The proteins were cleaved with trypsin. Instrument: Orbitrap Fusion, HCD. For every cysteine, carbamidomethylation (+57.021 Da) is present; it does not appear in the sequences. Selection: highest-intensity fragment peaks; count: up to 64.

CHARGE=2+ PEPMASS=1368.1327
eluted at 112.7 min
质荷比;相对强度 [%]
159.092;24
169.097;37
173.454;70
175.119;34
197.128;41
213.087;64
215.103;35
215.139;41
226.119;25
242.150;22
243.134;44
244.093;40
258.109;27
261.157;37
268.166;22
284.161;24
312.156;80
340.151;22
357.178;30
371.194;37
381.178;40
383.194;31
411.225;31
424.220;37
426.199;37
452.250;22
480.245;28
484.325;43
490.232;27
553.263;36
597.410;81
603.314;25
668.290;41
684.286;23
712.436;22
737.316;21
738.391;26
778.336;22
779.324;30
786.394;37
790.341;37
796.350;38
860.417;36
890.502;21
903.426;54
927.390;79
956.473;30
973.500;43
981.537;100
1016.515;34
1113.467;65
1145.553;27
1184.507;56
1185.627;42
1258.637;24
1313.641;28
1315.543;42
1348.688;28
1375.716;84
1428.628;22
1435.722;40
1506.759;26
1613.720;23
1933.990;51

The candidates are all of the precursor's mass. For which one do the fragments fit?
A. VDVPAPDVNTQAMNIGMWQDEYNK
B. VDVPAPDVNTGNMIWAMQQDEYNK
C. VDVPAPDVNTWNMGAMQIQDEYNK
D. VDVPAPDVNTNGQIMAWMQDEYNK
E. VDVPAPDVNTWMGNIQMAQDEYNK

Answer: D
Tally of matched b and y ions: 8 for A, 7 for B, 7 for C, 13 for D and 7 for E.

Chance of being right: 0.98
Fragment ions: 159.092 is imm W; 215.103 is b2; 261.157 is y2; 268.166 is int(VPA); 312.156 is int(DVP); 381.178 is int(PAPD); 383.194 is int(DVPA); 411.225 is b4; 424.220 is y3; 426.199 is int(PDVN); 480.245 is int(PAPDV); 553.263 is y4; 668.290 is y5; 778.336 is y6-18; 779.324 is y6-17; 796.350 is y6; 927.390 is y7; 1113.467 is y8; 1184.507 is y9; 1315.543 is y10; 1428.628 is y11; 1613.720 is y13